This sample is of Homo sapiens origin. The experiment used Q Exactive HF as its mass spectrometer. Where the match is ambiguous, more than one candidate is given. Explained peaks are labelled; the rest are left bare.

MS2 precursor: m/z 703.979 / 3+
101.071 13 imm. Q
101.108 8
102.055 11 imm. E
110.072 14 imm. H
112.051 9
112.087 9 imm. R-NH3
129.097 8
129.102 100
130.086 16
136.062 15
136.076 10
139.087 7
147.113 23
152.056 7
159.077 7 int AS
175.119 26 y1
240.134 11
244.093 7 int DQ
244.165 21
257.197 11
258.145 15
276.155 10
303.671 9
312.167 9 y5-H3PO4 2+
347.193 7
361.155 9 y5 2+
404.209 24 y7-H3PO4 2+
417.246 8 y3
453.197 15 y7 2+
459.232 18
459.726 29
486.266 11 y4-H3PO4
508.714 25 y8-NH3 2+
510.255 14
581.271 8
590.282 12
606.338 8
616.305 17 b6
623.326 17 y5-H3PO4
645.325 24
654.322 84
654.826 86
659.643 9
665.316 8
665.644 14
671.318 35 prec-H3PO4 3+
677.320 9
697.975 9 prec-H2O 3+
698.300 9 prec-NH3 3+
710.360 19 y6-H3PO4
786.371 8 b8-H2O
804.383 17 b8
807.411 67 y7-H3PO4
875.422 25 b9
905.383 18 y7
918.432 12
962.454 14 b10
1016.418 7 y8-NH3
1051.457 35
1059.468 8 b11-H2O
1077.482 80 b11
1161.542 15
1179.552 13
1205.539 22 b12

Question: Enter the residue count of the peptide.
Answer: 19 amino acid residues.

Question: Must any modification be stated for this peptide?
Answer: Yes, modified as follows: phosphorylation on S16.

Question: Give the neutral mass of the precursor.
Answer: A neutral mass of 2108.915 Da follows from (m/z − 1.00728) × 3.

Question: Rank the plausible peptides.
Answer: SGRESVSTASDQPSHS(+79.97)LER
Conf.: high, 99%

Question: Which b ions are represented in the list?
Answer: b6, b8, b9, b10, b11 and b12.

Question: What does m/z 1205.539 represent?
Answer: Identity of m/z 1205.539: b12 - the first 12 residues (SGRESVSTASDQ), charge 1+.

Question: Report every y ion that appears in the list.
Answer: y1, y3, y5 and y7.

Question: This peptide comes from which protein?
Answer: Partitioning defective 3 homolog (PARD3, Q8TEW0), residues 958 to 976.